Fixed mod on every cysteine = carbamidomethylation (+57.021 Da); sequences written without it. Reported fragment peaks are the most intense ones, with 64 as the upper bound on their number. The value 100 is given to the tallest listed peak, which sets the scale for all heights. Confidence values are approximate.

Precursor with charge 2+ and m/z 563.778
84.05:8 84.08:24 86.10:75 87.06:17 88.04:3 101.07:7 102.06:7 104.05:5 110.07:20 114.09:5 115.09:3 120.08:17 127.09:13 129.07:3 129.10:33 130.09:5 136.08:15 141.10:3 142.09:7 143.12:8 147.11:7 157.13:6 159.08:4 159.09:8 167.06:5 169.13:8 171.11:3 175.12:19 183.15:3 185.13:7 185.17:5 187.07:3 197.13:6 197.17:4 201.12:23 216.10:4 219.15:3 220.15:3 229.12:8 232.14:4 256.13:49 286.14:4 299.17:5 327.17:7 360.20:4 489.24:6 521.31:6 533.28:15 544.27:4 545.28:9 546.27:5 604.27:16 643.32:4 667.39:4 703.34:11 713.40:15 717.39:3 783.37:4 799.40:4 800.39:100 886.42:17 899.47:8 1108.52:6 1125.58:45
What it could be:
1. [+27.9949]-LNAPVDEQGR (prob. 0.85)
Mods: formylation on the N-terminus
Calculated monoisotopic mass: 1125.5415 Da
Peak annotations:
  84.05 Imm-E-H2O
  86.10 Imm-L/I
  87.06 Imm-N
  88.04 Imm-D
  101.07 Imm-Q
  102.06 Imm-E
  114.09 a1
  142.09 b1
  169.13 internal-PV-CO
  175.12 y1
  197.13 internal-PV
  232.14 y2
  256.13 b2
  299.17 a3
  327.17 b3
  360.20 y3
  489.24 y4
  604.27 y5
  703.34 y6
  783.37 y7-NH3
  800.39 y7

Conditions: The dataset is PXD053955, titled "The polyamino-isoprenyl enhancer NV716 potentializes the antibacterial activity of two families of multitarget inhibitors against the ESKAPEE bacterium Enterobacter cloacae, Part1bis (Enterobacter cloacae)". Material from Enterobacter cloacae was analysed. The sample: strain: ATCC 23355; material: cell lysate; extract: streptavidin enrichment of click-labelled proteins. Proteins were cut into peptides with trypsin. Spectra from Q Exactive Plus. Peaks come from MaxQuant's processed lists, in which most multiply charged fragments are given as 1+.